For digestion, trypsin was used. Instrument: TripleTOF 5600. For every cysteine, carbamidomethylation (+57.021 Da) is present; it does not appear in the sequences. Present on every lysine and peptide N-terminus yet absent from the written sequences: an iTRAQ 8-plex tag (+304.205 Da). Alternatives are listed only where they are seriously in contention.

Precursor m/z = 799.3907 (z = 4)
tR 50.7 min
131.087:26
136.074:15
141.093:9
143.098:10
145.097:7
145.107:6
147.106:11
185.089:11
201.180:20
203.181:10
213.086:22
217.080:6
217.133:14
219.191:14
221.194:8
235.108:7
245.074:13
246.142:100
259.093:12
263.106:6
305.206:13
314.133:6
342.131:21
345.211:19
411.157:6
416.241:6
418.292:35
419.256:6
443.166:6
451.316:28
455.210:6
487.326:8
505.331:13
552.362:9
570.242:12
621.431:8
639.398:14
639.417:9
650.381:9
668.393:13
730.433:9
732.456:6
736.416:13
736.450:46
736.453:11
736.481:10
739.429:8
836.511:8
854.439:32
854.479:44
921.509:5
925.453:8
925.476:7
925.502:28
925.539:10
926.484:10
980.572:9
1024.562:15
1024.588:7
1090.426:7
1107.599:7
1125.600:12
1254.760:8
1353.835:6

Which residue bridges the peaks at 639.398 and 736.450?
A difference of 97.052 is observed; it matches proline (P), residue mass 97.053.

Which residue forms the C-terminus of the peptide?
Lysine, i.e. K.

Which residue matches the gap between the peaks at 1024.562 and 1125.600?
The spacing comes out at 101.038. That corresponds to threonine (T), residue mass 101.048.

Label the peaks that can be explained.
{"y1": 451.316, "y2": 552.362, "y3": 639.398, "y4": 736.450, "y6": 980.572, "b1": 418.292, "b2": 505.331, "b3": 668.393, "b4": 739.429, "b6": 925.502, "b7": 1024.562, "b8": 1125.600, "b2-H2O": 487.326, "b3-H2O": 650.381, "b8-H2O": 1107.599, "internal TPD": 314.133, "internal PDE": 342.131, "internal PDEL": 455.210, "internal PDELD": 570.242, "imm Y": 136.074}

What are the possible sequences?
LSYADAVTPDELDEEFDPFPSTK
Confidence: 99%